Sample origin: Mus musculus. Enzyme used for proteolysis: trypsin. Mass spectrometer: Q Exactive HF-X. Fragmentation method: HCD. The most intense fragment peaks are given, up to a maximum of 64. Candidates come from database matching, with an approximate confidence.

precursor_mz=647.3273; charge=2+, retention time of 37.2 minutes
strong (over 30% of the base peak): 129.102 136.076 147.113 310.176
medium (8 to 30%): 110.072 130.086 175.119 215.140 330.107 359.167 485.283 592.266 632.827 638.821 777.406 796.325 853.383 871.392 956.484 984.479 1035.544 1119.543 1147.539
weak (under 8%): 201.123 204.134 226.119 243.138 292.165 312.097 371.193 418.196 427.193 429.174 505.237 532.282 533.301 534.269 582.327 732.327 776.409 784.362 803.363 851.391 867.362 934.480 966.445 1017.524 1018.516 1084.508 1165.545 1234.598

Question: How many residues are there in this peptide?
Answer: Its length is 10 residues.

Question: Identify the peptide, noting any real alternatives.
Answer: RFTEYSSLYK [99%]

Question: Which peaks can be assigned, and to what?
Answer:
129.102 y1-H2O+
130.086 y1-NH3+
136.076 immonium Y
147.113 y1+
201.123 internal SL
292.165 y2-H2O+
310.176 y2+
427.193 b7-H2O++
534.269 b4+
784.362 b6+
853.383 b7-H2O+
871.392 b7+
956.484 a8+
984.479 b8+
1119.543 y9-H2O+
1147.539 b9+

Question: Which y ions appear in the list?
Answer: y1 and y2.

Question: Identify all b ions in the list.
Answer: b4, b6, b7, b8 and b9.